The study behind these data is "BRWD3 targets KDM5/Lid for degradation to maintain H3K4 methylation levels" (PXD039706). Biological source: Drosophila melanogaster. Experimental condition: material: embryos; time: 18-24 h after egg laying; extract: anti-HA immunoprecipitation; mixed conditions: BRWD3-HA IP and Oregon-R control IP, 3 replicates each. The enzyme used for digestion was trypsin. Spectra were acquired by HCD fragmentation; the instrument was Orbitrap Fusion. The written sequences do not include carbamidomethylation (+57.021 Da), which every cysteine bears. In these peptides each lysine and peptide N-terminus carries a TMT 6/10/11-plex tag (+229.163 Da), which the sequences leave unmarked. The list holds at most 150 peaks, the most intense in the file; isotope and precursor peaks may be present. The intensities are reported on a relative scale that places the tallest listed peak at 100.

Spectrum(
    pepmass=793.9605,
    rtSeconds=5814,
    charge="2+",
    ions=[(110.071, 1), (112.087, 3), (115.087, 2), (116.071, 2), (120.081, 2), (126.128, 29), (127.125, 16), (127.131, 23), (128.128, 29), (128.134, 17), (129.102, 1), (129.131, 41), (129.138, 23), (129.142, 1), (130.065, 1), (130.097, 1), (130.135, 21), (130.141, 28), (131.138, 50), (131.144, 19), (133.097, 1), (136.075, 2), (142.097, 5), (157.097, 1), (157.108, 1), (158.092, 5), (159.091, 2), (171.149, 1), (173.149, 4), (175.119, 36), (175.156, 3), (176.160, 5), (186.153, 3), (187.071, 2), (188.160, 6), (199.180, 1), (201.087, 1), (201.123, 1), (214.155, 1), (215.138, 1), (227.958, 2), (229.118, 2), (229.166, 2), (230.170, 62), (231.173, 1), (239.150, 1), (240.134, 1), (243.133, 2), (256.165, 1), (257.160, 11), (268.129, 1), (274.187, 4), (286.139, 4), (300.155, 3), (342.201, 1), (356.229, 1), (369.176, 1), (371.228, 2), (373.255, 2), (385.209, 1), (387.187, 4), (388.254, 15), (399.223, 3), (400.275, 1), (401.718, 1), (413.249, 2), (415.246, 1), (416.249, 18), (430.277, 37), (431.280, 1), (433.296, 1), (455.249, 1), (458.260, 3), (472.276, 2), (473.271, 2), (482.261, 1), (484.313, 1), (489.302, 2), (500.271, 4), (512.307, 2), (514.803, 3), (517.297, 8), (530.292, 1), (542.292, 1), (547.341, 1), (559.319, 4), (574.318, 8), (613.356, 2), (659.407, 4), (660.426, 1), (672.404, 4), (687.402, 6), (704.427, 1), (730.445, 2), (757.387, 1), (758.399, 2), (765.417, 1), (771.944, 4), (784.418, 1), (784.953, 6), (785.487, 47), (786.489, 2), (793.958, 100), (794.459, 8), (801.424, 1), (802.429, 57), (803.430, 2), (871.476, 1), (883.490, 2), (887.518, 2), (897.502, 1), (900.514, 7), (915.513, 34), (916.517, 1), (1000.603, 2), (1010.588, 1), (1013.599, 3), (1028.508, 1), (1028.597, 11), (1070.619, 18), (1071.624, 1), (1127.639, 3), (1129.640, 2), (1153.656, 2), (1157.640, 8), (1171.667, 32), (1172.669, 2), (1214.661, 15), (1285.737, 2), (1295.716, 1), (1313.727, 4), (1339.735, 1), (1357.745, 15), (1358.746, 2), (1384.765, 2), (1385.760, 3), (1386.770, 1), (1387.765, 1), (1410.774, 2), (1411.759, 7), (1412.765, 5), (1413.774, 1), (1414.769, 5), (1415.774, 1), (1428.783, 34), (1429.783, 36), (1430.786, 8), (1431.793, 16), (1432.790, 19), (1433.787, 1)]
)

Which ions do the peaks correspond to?
793.958 [parent++]; 230.170 [tag ion]; 802.429 [b5]; 131.138 [tag reporter]; 785.487 [y7]; 129.131 [tag reporter]; 430.277 [y4]; 175.119 [y1]; 915.513 [b6]; 1171.667 [y11]; 128.128 [tag reporter]; 126.128 [tag reporter]; 130.141 [tag reporter]; 129.138 [tag reporter]; 127.131 [tag reporter]; 130.135 [tag reporter]; 131.144 [tag reporter]; 416.249 [b1]; 1070.619 [y10]; 128.134 [tag reporter]; 127.125 [tag reporter]; 1214.661 [b9]; 388.254 [a1]; 1028.597 [b7]; 257.160 [y2-NH3]; 1157.640 [b8]; 517.297 [b2]; 574.318 [b3]; 794.459 [parent++ isotope]; 900.514 [y8]; 784.953 [parent-H2O++]; 687.402 [b4]; 158.092 [y1-NH3]; 1313.727 [b10]; 559.319 [y5]; 286.139 [internal-GLD]; 659.407 [a4]; 672.404 [y6]; 387.187 [internal-TGLD]; 274.187 [y2]; 399.223 [internal-GLDL]; 1013.599 [y9]; 112.087 [immonium R-NH3]; 300.155 [internal-IEG]; 489.302 [a2]; 883.490 [y8-NH3]; 187.071 [internal-EG]; 786.489 [y7 isotope]; 413.249 [y4-NH3]; 887.518 [a6]; 243.133 [internal-IE]; 229.118 [internal-LD]; 159.091 [immonium W]; 1000.603 [a7]; 1285.737 [a10]; 373.255 [y3]; 803.430 [b5 isotope]; 1153.656 [y11-H2O]; 1172.669 [y11 isotope]; 1129.640 [a8]; 542.292 [y5-NH3]; 342.201 [internal-LDL]; 129.102 [internal-GV-CO]; 256.165 [internal-GVV]; 157.097 [internal-GV]; 916.517 [b6 isotope]; 231.173 [tag ion isotope]; 897.502 [b6-H2O]; 129.142 [tag reporter]; 356.229 [y3-NH3]; 157.108 [y1-H2O]; 215.138 [internal-IE-CO]; 784.418 [b5-H2O]; 385.209 [internal-EGVV]; 431.280 [y4 isotope]; 201.123 [internal-LD-CO]; 1071.624 [y10 isotope]; 1295.716 [b10-H2O]; 1010.588 [b7-H2O]

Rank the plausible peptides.
WTGLDLIEGVVR - confident, 99%